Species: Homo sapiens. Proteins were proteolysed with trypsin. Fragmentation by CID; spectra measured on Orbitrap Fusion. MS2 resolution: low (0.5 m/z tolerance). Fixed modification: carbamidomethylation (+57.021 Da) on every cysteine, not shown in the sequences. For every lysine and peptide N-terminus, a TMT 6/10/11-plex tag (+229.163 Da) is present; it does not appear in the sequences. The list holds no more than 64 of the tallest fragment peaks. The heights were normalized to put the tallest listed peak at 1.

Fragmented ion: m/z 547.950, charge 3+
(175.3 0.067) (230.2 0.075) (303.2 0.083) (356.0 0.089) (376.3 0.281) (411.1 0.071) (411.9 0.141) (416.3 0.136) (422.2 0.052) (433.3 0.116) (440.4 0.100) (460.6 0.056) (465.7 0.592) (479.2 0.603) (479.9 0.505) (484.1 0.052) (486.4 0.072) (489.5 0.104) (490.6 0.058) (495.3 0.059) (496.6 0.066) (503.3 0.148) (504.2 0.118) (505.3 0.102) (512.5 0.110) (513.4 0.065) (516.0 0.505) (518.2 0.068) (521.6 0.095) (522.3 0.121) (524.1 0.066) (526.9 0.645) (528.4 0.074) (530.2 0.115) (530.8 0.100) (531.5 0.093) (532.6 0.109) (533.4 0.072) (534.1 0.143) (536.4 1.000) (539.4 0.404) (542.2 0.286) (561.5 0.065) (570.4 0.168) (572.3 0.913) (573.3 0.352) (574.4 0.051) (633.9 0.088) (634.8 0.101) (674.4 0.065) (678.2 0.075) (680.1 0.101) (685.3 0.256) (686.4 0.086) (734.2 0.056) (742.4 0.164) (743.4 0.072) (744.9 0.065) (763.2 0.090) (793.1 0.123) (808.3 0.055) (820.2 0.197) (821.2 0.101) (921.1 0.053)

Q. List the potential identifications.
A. EGSPYGHLPNWR
Confidence in the match: almost certain

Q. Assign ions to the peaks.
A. 411.9 -> y6^2+, 416.3 -> b2, 440.4 -> y7^2+, 479.2 -> b7^2+, 503.3 -> b3, 526.9 -> b8-H2O^2+, 542.2 -> precursor-H2O^3+, 570.4 -> y9^2+, 572.3 -> y4, 573.3 -> y4 iso1, 685.3 -> y5, 686.4 -> y5 iso1

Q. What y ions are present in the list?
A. y4, y5, y6, y7 and y9.

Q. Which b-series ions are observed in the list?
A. b2, b3 and b7.